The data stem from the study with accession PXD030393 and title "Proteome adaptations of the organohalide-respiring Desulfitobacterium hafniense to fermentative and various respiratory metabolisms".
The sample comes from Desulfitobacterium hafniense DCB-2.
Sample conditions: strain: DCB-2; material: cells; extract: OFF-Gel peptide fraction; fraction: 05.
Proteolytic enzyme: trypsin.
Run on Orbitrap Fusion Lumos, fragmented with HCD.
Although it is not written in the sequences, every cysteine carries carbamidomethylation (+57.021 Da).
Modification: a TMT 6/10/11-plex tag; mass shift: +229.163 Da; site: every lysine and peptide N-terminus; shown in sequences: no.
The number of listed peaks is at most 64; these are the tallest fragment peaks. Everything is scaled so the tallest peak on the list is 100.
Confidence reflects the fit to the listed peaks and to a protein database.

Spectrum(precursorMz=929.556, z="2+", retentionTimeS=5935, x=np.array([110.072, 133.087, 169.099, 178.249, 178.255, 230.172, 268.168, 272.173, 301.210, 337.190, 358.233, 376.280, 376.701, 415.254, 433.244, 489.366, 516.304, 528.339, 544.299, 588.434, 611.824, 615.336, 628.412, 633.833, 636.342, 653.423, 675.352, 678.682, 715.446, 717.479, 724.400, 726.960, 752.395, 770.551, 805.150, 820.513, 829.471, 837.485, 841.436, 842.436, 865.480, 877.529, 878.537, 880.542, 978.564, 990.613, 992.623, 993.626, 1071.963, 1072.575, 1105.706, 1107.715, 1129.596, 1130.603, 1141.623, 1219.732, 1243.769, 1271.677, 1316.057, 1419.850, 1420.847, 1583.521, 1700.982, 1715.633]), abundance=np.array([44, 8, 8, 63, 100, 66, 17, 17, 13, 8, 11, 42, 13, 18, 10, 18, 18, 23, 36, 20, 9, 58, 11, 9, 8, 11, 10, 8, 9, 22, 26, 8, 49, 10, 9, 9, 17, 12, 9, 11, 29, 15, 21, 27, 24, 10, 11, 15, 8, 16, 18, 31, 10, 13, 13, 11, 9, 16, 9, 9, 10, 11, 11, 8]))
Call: ANEAHLLYEVLK
ID confidence: 0.99
Other possibilities: none
Mods: only the fixed ones
Chemical formula: C80[13C]8H142N18[15N]2O23
Monoisotopic mass: 1857.0766 Da
Explained intensity: 47%
Bond coverage: 11 of 11
From protein: RQC P-site tRNA stabilizing factor (rqcP, B8FZC2)
Neutral mass: 1857.097 Da
Order taken from the database: none
Matched peaks: imm. H = 110.072, cleaved tag = 230.172, b1 = 301.210, y1 = 376.280, b2 = 415.254, b6^2 = 433.244, y2 = 489.366, a3 = 516.304, b3 = 544.299, y3 = 588.434, b4 = 615.336, y4 = 717.479, a5 = 724.400, b5 = 752.395, a6 = 837.485, b6 = 865.480, y5 = 880.542, b7 = 978.564, y6 = 993.626, b8 = 1141.623, y8 = 1243.769
Looks chimeric with: QGIVSDQNGHTSLDILGPAPAVIPR/3 at m/z 928.85, with y2 = 272.173, b3 = 528.339, y8 = 820.513, b6 = 829.471, y9 = 877.529, y10 = 990.613